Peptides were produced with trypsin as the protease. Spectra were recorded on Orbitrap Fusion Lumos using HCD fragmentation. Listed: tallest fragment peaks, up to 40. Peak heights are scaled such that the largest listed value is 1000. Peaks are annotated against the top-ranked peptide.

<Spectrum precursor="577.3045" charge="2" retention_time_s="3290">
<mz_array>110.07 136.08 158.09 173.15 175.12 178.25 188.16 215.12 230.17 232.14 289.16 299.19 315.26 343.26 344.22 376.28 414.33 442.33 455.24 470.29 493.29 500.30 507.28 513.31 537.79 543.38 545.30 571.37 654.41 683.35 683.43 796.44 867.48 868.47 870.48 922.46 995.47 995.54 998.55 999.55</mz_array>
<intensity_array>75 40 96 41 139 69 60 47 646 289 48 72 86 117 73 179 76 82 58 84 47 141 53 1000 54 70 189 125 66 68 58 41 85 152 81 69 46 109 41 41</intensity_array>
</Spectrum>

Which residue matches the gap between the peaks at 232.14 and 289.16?
It works out to 57.02, which fits glycine (G) (residue mass 57.02).

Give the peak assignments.
158.09: y(1)-NH3, 175.12: y(1), 215.12: y(2)-NH3, 230.17: cleaved tag, 232.14: y(2), 289.16: y(3), 315.26: a(1), 343.26: b(1), 414.33: a(2), 442.33: b(2), 543.38: a(3), 545.30: parent-CH4SO(2+), 571.37: b(3), 654.41: b(4)-CH4SO, 922.46: b(6)

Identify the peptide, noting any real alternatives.
[TMT6plex]-LVEM[Oxidation]M[Oxidation]GGR, firm

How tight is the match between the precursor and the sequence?
Since the calculated m/z is 577.2990, the error works out to +9.6 ppm.